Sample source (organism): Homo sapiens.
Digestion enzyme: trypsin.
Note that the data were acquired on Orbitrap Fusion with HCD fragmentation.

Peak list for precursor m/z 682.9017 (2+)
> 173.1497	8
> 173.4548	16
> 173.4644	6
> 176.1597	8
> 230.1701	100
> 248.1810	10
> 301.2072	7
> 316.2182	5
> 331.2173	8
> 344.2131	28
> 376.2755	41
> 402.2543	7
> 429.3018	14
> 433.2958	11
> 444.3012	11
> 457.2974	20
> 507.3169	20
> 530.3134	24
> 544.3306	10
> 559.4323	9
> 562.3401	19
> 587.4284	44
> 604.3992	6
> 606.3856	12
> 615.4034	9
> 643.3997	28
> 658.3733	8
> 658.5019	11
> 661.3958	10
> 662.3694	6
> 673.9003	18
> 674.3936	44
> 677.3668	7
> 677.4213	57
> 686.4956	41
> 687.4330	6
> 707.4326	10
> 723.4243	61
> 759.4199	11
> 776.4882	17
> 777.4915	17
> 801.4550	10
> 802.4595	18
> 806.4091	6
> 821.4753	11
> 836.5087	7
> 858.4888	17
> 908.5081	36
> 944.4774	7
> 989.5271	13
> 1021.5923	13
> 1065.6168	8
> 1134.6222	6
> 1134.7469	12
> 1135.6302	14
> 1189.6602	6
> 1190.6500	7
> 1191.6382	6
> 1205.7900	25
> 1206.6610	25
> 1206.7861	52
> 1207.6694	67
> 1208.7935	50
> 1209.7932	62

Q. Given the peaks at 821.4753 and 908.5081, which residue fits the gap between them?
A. They sit 87.0328 apart, and that matches serine (S) (residue mass 87.0320).

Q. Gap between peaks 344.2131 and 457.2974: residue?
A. For a gap of 113.0843, the match is leucine or isoleucine (L/I), with residue mass 113.0841.

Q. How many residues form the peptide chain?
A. The peptide is 8 residues long.

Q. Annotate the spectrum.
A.
- y1+, 376.2755
- y2+, 507.3169
- y3+, 606.3856
- y4+, 707.4326
- y5+, 821.4753
- y6+, 908.5081
- y7+, 1021.5923
- b1+, 344.2131
- b2+, 457.2974
- b3+, 544.3306
- b4+, 658.3733
- b5+, 759.4199
- b6+, 858.4888
- b7+, 989.5271
- a1+, 316.2182
- a2+, 429.3018
- p-H2O++, 673.9003
- p-NH3++, 674.3936
- tag ion, 230.1701

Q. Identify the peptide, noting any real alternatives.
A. [TMT6plex]-NISNTVMK[TMT6plex]
Chance of being right: 99%

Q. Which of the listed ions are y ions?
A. y1, y2, y3, y4, y5, y6 and y7.

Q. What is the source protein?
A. Heat shock 70 kDa protein 14 (HSPA14, Q0VDF9), residues 59 to 66.

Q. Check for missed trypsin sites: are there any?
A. Zero missed sites.

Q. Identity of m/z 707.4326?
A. The peak at m/z 707.4326 is the ion y4+, which here means the last 4 residues (TVMK), charge 1+.